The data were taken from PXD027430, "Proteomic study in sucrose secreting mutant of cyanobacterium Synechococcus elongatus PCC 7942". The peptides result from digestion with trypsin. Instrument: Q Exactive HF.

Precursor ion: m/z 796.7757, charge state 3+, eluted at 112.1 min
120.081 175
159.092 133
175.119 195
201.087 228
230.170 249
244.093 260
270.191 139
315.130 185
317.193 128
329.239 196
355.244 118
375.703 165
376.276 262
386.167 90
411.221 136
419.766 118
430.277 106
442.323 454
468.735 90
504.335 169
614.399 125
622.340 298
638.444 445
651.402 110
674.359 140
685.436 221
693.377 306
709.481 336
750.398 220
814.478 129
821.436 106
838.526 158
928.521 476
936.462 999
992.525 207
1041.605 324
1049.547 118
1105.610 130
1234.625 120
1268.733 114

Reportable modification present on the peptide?
Yes, a TMT 6/10/11-plex tag on the N-terminus.

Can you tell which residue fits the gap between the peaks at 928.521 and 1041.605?
That is a gap of 113.084, so it matches leucine or isoleucine (L/I) (residue mass 113.084).

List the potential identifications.
(tmt)-TSGFAGADLANLINEAALLAAR - 99%

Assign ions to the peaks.
175.119 y1+, 317.193 y3+, 430.277 y4+, 614.399 y6+, 685.436 y7+, 814.478 y8+, 928.521 y9+, 1041.605 y10+, 1268.733 y12+, 622.340 b4+, 693.377 b5+, 750.398 b6+, 821.436 b7+, 936.462 b8+, 1049.547 b9+, 1234.625 b11+, 201.087 EA internal, 244.093 NE internal, 315.130 NEA internal, 386.167 NEAA internal, 120.081 immonium F, 230.170 tag ion

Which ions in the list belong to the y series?
y1, y3, y4, y6, y7, y8, y9, y10 and y12.

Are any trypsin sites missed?
No missed sites.

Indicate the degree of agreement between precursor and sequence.
That is an error of +1.7 ppm, since the calculated m/z is 796.7743.

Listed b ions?
b4, b5, b6, b7, b8, b9 and b11.